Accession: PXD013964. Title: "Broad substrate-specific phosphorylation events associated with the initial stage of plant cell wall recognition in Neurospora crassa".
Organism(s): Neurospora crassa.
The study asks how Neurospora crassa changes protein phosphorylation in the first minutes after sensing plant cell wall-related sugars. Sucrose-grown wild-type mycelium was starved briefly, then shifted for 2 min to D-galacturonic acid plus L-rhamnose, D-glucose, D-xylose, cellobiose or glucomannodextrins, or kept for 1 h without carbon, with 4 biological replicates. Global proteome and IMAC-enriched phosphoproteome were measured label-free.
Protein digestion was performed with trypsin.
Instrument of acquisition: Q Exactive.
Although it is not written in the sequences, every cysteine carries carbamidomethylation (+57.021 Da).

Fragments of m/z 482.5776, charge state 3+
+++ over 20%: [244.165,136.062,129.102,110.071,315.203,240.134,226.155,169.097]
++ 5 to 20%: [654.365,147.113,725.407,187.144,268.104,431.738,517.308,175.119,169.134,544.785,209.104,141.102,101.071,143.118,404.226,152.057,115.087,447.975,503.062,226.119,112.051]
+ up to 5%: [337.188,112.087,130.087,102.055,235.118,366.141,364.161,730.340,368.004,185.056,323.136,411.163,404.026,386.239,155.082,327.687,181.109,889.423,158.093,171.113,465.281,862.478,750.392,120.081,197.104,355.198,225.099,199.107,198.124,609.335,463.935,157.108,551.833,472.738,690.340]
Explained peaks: {"175.119": "y1", "404.226": "y3", "517.308": "y4", "654.365": "y5", "327.687": "y5^2", "725.407": "y6", "862.478": "y7", "431.738": "y7^2", "544.785": "y9^2", "157.108": "y1-H2O", "158.093": "y1-NH3", "101.071": "immonium Q", "102.055": "immonium E", "110.071": "immonium H", "112.087": "immonium R-NH3"}
Best match: DNKPEHAHLQTR
Certainty: very high, 99%
Modified residues: none
Calculated monoisotopic mass: 1444.7171 Da
Precursor error: -4.3 ppm
Intensity explained: 22%
From protein: Clathrin heavy chain (NCU02510, Q7SHV2)
Residues: 576-587
Protein's organism: Neurospora crassa
Observed mass: 1444.711 Da
Stretches of unproven order: D1-K3, P4-E5, Q10-T11